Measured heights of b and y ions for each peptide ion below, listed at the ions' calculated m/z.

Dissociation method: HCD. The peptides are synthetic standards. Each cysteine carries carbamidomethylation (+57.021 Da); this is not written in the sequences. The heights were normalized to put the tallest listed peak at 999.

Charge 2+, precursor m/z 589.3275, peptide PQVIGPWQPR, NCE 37
175.119 | 748 y1
226.119 | 999 b2
272.172 | 158 y2
325.187 | 432 b3
400.230 | 40 y3
683.362 | 184 y5
740.384 | 639 y6
853.468 | 697 y7
952.536 | 588 y8
1080.595 | 118 y9

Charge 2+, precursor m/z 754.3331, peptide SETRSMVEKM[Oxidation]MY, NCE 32
182.081 | 62 y1
217.082 | 137 b2
313.122 | 125 y2
460.157 | 170 y3
598.276 | 175 b10^2
663.796 | 89 b11^2
692.303 | 106 b6
717.295 | 51 y5
791.372 | 273 b7
920.414 | 541 b8
1048.509 | 999 b9

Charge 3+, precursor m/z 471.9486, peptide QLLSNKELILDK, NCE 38
147.113 | 986 y1
242.150 | 61 b2
262.140 | 999 y2
355.234 | 37 b3
375.224 | 855 y3
429.768 | 60 y7^2
463.769 | 28 b8^2
486.790 | 45 y8^2
488.308 | 371 y4
530.306 | 191 y9^2
586.848 | 54 y10^2
601.392 | 310 y5
730.435 | 324 y6
858.529 | 108 y7
972.572 | 32 y8
1059.604 | 52 y9

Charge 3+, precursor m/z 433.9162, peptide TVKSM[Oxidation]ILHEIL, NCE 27
132.102 | 449 y1
201.123 | 127 b2
245.186 | 71 y2
282.147 | 26 b5^2
463.760 | 374 b8^2
511.287 | 45 y4
528.281 | 999 b9^2
550.313 | 234 y9^2
563.286 | 48 b5
584.823 | 167 b10^2
599.847 | 118 y10^2
624.372 | 42 y5
676.370 | 37 b6
737.456 | 17 y6
789.454 | 84 b7
926.513 | 17 b8
971.523 | 34 y8
1055.555 | 20 b9